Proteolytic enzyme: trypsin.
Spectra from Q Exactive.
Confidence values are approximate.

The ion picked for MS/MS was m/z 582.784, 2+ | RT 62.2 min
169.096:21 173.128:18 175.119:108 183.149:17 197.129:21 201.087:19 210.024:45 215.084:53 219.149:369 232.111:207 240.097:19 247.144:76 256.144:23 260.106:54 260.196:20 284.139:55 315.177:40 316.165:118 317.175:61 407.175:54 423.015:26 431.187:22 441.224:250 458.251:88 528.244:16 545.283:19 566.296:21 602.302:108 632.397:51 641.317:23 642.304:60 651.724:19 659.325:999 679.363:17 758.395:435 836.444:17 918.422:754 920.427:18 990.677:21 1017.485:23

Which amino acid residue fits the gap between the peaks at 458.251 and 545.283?
Observed difference: 87.032. Matching residue: serine (S). Residue mass: 87.032.

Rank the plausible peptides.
{"FVC(+57.02)VGGSPWR": "confident"}

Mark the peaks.
* 175.119 = y1
* 219.149 = a2
* 232.111 = int VC(+57.02)-CO
* 247.144 = b2
* 256.144 = int PW-CO
* 260.106 = int VC(+57.02)
* 284.139 = int PW
* 407.175 = b3
* 441.224 = y3-NH3
* 458.251 = y3
* 545.283 = y4
* 602.302 = y5
* 641.317 = y6-H2O
* 642.304 = y6-NH3
* 659.325 = y6
* 758.395 = y7
* 918.422 = y8
* 1017.485 = y9

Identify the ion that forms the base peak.
Assignment for m/z 659.325: y6, i.e. the last 6 residues (GGSPWR), charge 1+.

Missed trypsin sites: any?
Zero.